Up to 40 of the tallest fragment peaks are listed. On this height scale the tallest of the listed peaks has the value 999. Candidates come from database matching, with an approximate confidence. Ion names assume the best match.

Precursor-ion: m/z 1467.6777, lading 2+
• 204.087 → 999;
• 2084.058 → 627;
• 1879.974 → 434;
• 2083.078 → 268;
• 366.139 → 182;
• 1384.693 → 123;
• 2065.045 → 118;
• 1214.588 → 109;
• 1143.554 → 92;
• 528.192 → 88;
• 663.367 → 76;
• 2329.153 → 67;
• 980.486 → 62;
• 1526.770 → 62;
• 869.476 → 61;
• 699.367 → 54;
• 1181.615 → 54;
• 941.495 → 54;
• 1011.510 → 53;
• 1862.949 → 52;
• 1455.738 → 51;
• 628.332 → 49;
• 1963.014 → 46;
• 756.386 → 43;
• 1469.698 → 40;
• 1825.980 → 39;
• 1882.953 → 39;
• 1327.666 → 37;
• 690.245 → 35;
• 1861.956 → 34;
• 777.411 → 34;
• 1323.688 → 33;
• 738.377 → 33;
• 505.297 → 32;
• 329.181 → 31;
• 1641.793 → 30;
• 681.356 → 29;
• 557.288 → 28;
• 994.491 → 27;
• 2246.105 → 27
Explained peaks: no ion series assigned
Likeliest peptide: no confident match
Neutral mass: 2933.341 Da

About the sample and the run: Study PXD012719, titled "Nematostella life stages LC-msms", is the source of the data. Source organism: Nematostella vectensis. The digestion used trypsin. Spectra were acquired on Q Exactive. Multiply charged fragments may be listed at their singly charged m/z, since the data were charge-deconvoluted.